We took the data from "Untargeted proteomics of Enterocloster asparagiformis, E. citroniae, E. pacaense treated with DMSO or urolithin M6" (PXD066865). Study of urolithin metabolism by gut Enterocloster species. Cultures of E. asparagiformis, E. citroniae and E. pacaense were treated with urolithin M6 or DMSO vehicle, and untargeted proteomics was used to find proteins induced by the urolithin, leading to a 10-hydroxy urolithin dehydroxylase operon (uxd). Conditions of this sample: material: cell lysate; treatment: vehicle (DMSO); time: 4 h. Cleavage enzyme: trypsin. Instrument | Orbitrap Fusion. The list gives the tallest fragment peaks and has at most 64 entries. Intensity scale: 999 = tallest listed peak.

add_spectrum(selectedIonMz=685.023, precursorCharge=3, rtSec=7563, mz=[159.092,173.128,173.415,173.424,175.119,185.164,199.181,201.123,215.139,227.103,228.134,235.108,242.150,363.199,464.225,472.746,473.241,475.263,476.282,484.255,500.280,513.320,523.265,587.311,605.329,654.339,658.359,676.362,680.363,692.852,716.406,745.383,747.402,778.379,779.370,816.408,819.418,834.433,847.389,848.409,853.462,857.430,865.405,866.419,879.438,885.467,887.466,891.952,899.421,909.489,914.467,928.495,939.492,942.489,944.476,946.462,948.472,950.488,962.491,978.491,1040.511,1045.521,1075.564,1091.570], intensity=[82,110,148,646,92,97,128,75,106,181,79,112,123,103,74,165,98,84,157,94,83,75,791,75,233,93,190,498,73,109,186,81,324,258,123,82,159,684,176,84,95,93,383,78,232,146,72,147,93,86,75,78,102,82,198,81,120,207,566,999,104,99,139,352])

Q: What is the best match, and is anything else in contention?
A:
1) RTELYDSLIQSAAELTSR, probability 99%

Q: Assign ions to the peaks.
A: 175.119 y1, 363.199 y3, 476.282 y4, 605.329 y5, 676.362 y6, 747.402 y7, 834.433 y8, 962.491 y9, 1075.564 y10, 500.280 b4, 778.379 b6, 865.405 b7, 978.491 b8, 1091.570 b9, 587.311 y5-H2O, 658.359 y6-H2O, 944.476 y9-H2O, 472.746 y9-H2O++, 473.241 y9-NH3++, 847.389 b7-H2O, 950.488 a8, 173.128 internal SL-CO, 201.123 internal SL, 215.139 internal LT, 242.150 internal IQ

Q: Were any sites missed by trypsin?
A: Total missed: 1 (after R1).